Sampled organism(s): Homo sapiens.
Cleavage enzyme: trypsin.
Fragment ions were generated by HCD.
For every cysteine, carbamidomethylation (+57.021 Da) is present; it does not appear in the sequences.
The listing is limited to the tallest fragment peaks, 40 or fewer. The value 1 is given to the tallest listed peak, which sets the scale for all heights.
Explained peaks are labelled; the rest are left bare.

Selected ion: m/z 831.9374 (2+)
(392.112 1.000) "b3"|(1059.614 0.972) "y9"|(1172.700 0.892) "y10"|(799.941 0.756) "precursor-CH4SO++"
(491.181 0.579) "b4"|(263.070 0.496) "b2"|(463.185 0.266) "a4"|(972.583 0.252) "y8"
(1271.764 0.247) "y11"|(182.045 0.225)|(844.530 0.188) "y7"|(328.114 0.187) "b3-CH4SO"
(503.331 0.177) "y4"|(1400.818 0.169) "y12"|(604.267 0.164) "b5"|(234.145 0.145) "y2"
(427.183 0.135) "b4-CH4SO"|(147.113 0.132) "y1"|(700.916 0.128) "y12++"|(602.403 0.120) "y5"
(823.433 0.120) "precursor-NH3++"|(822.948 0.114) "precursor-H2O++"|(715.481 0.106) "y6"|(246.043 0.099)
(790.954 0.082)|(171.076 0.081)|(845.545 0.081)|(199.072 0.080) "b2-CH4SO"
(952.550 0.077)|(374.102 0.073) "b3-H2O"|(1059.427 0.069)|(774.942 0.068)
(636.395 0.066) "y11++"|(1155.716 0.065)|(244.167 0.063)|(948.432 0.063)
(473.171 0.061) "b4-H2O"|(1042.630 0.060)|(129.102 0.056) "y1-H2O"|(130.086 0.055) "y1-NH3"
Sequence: DM(ox)EVLSQEIVRLSK
Match confidence: 99%
Not ruled out: -
Precursor error: -3.4 ppm; Intensity explained: 88%; Bonds covered: 11 of 13; Species: Homo sapiens